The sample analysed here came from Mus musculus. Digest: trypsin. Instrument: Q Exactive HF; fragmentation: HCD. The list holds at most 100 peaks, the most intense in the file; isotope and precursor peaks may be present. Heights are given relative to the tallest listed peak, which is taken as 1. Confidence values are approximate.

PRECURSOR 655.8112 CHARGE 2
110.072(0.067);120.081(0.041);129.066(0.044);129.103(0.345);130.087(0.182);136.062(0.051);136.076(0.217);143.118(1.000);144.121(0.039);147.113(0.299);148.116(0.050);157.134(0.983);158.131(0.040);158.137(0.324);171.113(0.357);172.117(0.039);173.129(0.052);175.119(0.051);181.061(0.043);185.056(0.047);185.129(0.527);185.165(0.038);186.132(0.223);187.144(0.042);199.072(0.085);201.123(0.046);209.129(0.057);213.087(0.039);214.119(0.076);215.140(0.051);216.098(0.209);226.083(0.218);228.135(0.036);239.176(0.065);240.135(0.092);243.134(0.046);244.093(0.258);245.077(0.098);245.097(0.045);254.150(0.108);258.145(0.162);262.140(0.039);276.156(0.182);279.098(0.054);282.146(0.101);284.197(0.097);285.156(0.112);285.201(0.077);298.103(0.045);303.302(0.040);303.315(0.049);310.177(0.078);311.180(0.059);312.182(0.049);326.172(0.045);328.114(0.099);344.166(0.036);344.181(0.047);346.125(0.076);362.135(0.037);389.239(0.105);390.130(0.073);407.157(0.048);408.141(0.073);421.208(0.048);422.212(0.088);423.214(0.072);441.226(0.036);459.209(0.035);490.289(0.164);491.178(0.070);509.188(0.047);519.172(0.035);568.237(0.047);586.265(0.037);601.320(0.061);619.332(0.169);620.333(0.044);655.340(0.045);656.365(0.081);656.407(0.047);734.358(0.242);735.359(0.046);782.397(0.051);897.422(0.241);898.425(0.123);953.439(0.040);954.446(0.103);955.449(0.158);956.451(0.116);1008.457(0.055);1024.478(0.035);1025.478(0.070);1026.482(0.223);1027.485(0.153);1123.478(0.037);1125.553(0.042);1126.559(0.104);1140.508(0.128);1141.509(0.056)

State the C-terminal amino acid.
Lysine, symbol K.

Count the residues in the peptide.
11 residues.

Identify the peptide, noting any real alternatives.
AVNEYDETLEK
How sure: 99%

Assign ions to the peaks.
| m/z | ion |
|---|---|
| 147.11 | y_1 +K |
| 276.16 | y_2 +E |
| 389.24 | y_3 +L |
| 490.29 | y_4 +T |
| 619.33 | y_5 +E |
| 734.36 | y_6 +D |
| 897.42 | y_7 +Y |
| 1140.51 | y_9 +NE |
| 171.11 | b_2 +AV |
| 285.16 | b_3 +N |
| 129.10 | y_1-H2O |
| 130.09 | y_1-NH3 |
| 258.15 | y_2-H2O |
| 601.32 | y_5-H2O |
| 1008.46 | y_8-H2O |
| 1123.48 | y_9-NH3 |
| 143.12 | a_2 |
| 326.17 | internal-ETL-H2O |
| 328.11 | internal-DET-H2O |
| 344.18 | internal-ETL |
| 346.13 | internal-DET |
| 390.13 | internal-EYD-H2O |
| 407.16 | internal-NEY |
| 408.14 | internal-EYD |
| 459.21 | internal-DETL |
| 509.19 | internal-YDET |
| 136.08 | Imm-Y |
| 144.12 | a_2 isotope |
| 148.12 | y_1 isotope |
| 172.12 | b_2 isotope |
| 620.33 | y_5 isotope |
| 735.36 | y_6 isotope |
| 898.43 | y_7 isotope |
| 1141.51 | y_9 isotope |

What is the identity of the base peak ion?
The peak at m/z 143.118 is assigned to a_2, which represents the first 2 residues (AV), charge 1+, minus CO.